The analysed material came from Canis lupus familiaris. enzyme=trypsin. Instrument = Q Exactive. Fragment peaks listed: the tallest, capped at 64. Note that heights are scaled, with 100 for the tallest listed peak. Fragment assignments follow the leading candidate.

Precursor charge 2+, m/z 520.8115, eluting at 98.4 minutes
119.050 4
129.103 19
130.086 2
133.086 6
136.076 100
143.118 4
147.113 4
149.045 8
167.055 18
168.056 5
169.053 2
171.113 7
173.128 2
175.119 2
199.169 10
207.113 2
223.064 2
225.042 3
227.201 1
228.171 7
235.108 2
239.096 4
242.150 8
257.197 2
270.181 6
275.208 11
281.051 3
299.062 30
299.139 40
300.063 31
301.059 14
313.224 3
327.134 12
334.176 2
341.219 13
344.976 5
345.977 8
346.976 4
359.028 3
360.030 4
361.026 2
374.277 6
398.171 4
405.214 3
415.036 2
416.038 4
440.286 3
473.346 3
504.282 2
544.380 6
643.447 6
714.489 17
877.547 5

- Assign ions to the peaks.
  147.113 y1+ +K, 275.208 y2+ +K, 374.277 y3+ +V, 473.346 y4+ +V, 544.380 y5+ +A, 643.447 y6+ +V, 714.489 y7+ +A, 877.547 y8+ +Y, 327.134 b2+ +YY, 398.171 b3+ +A, 129.103 y1-H2O+, 130.086 y1-NH3+, 257.197 y2-H2O+, 299.139 a2+, 143.118 internal AV-CO, 171.113 internal AV, 207.113 internal YA-CO, 228.171 internal VK, 235.108 internal YA, 242.150 internal AVA, 270.181 internal VAV, 334.176 internal YAV, 341.219 internal AVAV, 405.214 internal YAVA, 136.076 immonium Y

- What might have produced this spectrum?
  #1 YYAVAVVKK 0.99

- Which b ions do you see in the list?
  b2 and b3.

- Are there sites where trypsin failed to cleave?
  1 (after K8).

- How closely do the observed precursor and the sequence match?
  Calc. m/z 520.8106, error +1.8 ppm.